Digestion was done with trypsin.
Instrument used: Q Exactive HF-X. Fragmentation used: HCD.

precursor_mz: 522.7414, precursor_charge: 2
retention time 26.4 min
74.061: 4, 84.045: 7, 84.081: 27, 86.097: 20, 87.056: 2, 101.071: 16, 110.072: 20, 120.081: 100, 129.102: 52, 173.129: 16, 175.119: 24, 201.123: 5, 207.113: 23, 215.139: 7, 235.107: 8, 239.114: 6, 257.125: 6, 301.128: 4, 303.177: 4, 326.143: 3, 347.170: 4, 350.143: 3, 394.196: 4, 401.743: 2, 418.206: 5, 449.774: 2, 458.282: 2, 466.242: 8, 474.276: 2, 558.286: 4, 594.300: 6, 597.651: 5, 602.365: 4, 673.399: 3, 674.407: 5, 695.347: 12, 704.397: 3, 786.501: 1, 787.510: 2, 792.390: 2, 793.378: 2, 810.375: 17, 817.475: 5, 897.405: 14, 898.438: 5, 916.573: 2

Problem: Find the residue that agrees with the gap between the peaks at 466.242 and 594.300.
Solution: The separation is 128.058, consistent with glutamine (Q) at residue mass 128.059.

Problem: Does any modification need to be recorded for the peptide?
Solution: No, nothing to report.

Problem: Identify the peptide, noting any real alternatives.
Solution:
1. FSDTQYQR (99%)

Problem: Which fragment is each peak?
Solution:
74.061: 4 [immonium T], 84.045: 7 [immonium Q-NH3], 84.081: 27 [?], 86.097: 20 [?], 87.056: 2 [?], 101.071: 16 [immonium Q], 110.072: 20 [?], 120.081: 100 [immonium F], 129.102: 52 [?], 173.129: 16 [?], 175.119: 24 [y1], 201.123: 5 [?], 207.113: 23 [a2], 215.139: 7 [?], 235.107: 8 [b2], 239.114: 6 [?], 257.125: 6 [?], 301.128: 4 [?], 303.177: 4 [y2], 326.143: 3 [?], 347.170: 4 [?], 350.143: 3 [?], 394.196: 4 [?], 401.743: 2 [?], 418.206: 5 [?], 449.774: 2 [?], 458.282: 2 [?], 466.242: 8 [y3], 474.276: 2 [?], 558.286: 4 [?], 594.300: 6 [y4], 597.651: 5 [?], 602.365: 4 [?], 673.399: 3 [?], 674.407: 5 [?], 695.347: 12 [y5], 704.397: 3 [?], 786.501: 1 [?], 787.510: 2 [?], 792.390: 2 [?], 793.378: 2 [?], 810.375: 17 [y6], 817.475: 5 [?], 897.405: 14 [y7], 898.438: 5 [?], 916.573: 2 [?]